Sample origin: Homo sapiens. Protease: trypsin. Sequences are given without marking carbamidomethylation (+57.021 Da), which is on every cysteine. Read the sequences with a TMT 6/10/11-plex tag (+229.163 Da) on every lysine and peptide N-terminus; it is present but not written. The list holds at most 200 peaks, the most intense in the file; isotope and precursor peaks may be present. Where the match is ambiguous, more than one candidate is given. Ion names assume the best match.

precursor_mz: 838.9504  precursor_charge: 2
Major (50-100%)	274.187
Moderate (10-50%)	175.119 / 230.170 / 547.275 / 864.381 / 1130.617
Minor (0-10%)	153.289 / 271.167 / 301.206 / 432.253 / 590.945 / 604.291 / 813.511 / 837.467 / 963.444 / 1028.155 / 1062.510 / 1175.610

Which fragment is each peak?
{"175.119": "y1 +R", "274.187": "y2 +V", "813.511": "y7", "1130.617": "y10 +GME", "301.206": "b1 +A", "432.253": "b2 +M", "547.275": "b3 +D", "604.291": "b4 +G", "864.381": "b6 +ME", "963.444": "b7 +V", "1062.510": "b8 +V", "1175.610": "b9 +I", "230.170": "tag ion"}

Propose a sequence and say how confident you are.
  AMDGMEVVILDVR - 99%

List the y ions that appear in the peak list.
y1, y2, y7 and y10.